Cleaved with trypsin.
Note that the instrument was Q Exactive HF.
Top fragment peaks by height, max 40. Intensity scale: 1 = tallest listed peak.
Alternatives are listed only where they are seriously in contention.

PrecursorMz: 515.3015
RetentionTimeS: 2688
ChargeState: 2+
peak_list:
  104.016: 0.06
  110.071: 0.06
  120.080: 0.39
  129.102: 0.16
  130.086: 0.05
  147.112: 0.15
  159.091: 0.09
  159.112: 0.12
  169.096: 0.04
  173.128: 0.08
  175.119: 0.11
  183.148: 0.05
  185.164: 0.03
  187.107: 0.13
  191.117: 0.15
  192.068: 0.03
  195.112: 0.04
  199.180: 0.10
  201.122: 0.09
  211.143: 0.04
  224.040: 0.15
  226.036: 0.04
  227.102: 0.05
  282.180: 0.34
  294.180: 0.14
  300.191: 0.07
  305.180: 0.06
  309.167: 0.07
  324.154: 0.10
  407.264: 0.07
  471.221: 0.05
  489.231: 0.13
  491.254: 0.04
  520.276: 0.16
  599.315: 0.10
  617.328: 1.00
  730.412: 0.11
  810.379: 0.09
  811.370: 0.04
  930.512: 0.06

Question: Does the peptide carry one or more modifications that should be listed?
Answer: The answer is no.

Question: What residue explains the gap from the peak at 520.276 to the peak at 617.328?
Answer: A residue mass of 97.053, that of proline (P), matches the observed gap of 97.052.

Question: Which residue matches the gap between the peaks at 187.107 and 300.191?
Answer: The gap comes to 113.084. The residue that fits is leucine or isoleucine (L/I), residue mass 113.084.

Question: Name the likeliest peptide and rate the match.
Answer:
#1 VSLLPPEFK [99%]

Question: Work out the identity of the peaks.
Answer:
y1	147.112
y2	294.180
y4	520.276
y5	617.328
y5++	309.167
y6	730.412
b2	187.107
b3	300.191
y1-H2O	129.102
y1-NH3	130.086
y5-H2O	599.315
b2-H2O	169.096
b3-H2O	282.180
a2	159.112
internal SL-CO	173.128
internal LP-CO	183.148
internal PP	195.112
internal SL	201.122
internal LP	211.143
internal PE	227.102
internal PPE	324.154
internal PPEF	471.221
Imm-F	120.080

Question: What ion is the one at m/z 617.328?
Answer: The peak at m/z 617.328 belongs to y5, i.e. the last 5 residues (PPEFK), charge 1+.

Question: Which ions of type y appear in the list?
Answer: y1, y2, y4, y5 and y6.

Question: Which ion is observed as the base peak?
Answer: That's y5 at m/z 617.328, in other words the last 5 residues (PPEFK), charge 1+.

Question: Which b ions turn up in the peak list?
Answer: b2 and b3.